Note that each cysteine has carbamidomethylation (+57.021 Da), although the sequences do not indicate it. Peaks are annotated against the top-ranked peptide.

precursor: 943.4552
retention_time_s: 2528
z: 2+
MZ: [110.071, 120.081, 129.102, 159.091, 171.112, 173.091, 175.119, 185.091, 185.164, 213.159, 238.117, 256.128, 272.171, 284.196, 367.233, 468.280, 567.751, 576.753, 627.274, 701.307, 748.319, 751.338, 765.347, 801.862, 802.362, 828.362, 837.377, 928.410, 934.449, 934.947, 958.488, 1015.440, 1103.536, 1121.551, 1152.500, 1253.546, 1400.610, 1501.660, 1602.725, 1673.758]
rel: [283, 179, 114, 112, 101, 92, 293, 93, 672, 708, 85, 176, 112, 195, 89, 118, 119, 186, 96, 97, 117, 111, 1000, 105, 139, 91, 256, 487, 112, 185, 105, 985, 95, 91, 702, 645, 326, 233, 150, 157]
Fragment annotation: 110.07 -> immonium H | 120.08 -> immonium F | 159.09 -> immonium W | 171.11 -> int. VA | 173.09 -> int. AT | 175.12 -> y1 | 185.16 -> a2 | 213.16 -> b2 | 284.20 -> b3 | 367.23 -> b4-H2O | 468.28 -> b5-H2O | 567.75 -> y8-H2O²⁺ | 576.75 -> y8²⁺ | 627.27 -> y9²⁺ | 748.32 -> y5-NH3 | 751.34 -> y11²⁺ | 765.35 -> y5 | 801.86 -> y12²⁺ | 802.36 -> y12²⁺ 13C | 837.38 -> y13²⁺ | 928.41 -> y6 | 934.45 -> p-H2O²⁺ | 934.95 -> p-NH3²⁺ | 958.49 -> b9 | 1015.44 -> y7 | 1121.55 -> b10 | 1152.50 -> y8 | 1253.55 -> y9 | 1400.61 -> y10 | 1501.66 -> y11 | 1673.76 -> y13
Candidate peptides:
- LVATTFTHSYPFCWR (99%)
Mods: only the fixed ones
Mass error: -1.2 ppm

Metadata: The biological source of the sample is Homo sapiens. Sample conditions: run type: fraction series; strain: HCCLM3; material: cells; health: hepatocellular carcinoma; method: Q Exactive, data-dependent LC-MS/MS. Tandem mass spectra were obtained by HCD.